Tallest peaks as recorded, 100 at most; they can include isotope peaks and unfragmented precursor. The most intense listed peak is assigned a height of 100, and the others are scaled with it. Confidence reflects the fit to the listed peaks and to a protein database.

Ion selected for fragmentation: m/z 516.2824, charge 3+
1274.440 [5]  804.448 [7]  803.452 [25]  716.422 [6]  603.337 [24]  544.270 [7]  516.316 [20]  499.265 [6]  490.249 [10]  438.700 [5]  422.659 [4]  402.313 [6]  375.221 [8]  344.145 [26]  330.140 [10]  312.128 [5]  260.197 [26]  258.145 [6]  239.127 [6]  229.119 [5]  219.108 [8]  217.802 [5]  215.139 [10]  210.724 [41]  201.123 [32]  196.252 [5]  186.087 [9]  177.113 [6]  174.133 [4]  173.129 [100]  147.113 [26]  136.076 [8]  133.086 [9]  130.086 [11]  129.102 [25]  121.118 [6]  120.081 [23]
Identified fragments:
129.102 → y1-18
130.086 → y1-17
147.113 → y1
173.129 → a2
174.133 → a2 isotope
186.087 → internal GQ
201.123 → b2
215.139 → internal IT
229.119 → internal LD
258.145 → b3
260.197 → y2
330.140 → internal GSGQ
344.145 → internal LDD
375.221 → y3
490.249 → y4
603.337 → y5
716.422 → y6
803.452 → y7
804.448 → y7 isotope
What it could be:
1. TVGSGQITSILDDIK, very high, 99%
Mods: none
Chemical formula: C66H115N17O25
Theoretical neutral mass: 1545.8250 Da
Cleavages seen: 9 of 14
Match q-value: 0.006
Observed mass: 1545.825 Da

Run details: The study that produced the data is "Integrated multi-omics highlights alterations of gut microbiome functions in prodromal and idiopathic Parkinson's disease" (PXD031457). Multi-omics study (metagenomics, metatranscriptomics, metabolomics and metaproteomics) of fecal microbiomes from people with Parkinson's disease, people with idiopathic REM sleep behaviour disorder (a prodrome of Parkinson's disease) and healthy controls. These runs are label-free metaproteomics of stool samples, aimed at functional differences of the gut microbiome between the groups. Sample conditions: organism: human gut metagenome; material: feces. Digestion of the proteins employed trypsin. Acquisition was done on Q Exactive HF.